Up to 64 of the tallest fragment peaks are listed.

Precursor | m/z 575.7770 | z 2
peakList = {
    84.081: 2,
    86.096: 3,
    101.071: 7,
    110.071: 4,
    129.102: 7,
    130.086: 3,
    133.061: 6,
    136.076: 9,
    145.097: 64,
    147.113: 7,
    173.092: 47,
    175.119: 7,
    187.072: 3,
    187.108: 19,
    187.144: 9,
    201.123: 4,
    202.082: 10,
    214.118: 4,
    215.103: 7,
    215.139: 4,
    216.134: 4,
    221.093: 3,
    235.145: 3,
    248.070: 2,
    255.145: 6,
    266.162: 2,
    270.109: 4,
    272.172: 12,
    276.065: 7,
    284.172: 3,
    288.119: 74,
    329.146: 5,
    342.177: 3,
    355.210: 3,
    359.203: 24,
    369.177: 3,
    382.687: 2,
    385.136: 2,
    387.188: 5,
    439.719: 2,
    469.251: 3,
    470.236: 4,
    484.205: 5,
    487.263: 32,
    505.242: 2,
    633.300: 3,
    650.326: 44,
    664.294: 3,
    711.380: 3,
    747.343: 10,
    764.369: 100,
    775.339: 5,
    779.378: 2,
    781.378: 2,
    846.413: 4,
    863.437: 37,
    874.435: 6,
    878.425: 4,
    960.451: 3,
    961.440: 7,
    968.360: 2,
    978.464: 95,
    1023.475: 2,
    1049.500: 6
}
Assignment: TADVNYQSPR [very high]
Elemental formula: C48H75N15O18
Calculated mass: 1149.5415 Da
Share of listed intensity explained: 85%
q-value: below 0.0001
Annotation: y6 764.369, y8 978.464, b3 288.119, a2 145.097, b2 173.092, y5 650.326, y7 863.437, y4 487.263, y3 359.203, int. DV-CO 187.108, y2 272.172, y6-NH3 747.343, Y immonium 136.076, Q immonium 101.071, y8-NH3 961.440, y1 175.119, int. DV 215.103, y2-NH3 255.145, y9 1049.500, b4 387.188, int. DVN 329.146, b5-NH3 484.205, b3-H2O 270.109, y4-NH3 470.236, int. VN 214.118, y7-NH3 846.413, int. AD 187.072, y3-NH3 342.177, y4-H2O 469.251, y8-H2O 960.451, b4-H2O 369.177, b6 664.294, y5-NH3 633.300, y6++ 382.687, int. VNYQ 505.242

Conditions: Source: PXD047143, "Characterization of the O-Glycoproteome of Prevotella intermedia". The sample under study is from Prevotella intermedia ATCC 25611 = DSM 20706. Experimental condition: strain: ATCC 25611. Peptides were produced with trypsin as the protease. Analysis was carried out on Orbitrap Fusion Lumos.